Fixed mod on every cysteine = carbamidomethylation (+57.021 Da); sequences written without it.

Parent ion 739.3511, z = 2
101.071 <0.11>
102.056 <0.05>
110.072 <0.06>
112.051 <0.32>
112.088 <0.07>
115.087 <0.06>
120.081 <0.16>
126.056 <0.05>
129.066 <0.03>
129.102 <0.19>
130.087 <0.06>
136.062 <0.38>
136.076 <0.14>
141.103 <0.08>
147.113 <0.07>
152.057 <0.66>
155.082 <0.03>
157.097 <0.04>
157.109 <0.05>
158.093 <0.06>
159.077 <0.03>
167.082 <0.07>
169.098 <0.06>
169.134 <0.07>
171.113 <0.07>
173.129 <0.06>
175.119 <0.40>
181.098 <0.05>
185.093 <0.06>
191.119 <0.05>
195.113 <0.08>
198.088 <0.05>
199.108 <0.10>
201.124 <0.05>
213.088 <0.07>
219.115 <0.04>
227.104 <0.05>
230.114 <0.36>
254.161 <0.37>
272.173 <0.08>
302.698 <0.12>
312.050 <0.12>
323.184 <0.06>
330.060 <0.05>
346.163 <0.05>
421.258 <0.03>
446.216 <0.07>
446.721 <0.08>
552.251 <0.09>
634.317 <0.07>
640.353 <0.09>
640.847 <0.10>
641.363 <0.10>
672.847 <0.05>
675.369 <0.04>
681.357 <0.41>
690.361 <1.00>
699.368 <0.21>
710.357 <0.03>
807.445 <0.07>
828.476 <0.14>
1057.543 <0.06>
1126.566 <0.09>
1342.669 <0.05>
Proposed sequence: RPS(ph)NDQLQAAAAR, probability 90%
Modifications: phosphorylation on S3
Chemical formula: C56H97N22O23P
Monoisotopic mass: 1476.6835 Da
Mass error: +2.8 ppm
Source protein: GTPase-activating protein gyp3 (NCU04514, Q7RY49)
Position in protein: 398-410
Species: Neurospora crassa
Precursor neutral mass: 1476.688 Da
Matched peaks:
y1 175.119
y8 828.476
y10 1057.543
b2 254.161
y1-H2O 157.109
y1-NH3 158.093
y11-H3PO4 1126.566
b3-H3PO4 323.184
b5-H3PO4 552.251
precursor-H3PO4++ 690.361
Imm-Q 101.071
Imm-R-NH3 112.088

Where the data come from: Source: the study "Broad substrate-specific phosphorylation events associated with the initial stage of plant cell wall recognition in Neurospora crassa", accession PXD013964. The sample originates from Neurospora crassa. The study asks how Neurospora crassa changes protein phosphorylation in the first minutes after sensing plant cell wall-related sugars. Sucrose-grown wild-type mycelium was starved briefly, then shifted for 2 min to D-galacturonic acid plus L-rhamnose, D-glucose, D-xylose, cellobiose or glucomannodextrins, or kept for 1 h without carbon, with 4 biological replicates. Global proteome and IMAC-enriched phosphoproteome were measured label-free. Recorded for this sample: strain: FGSC 2489; genotype: wild type; medium: Vogel's salts, pre-grown on 2% sucrose; treatment: D-xylose; dose: 2 mM; time: 2 minute; extract: IMAC phosphopeptide enrichment. Peptides were produced with trypsin as the protease. Mass spectrometer used: Q Exactive.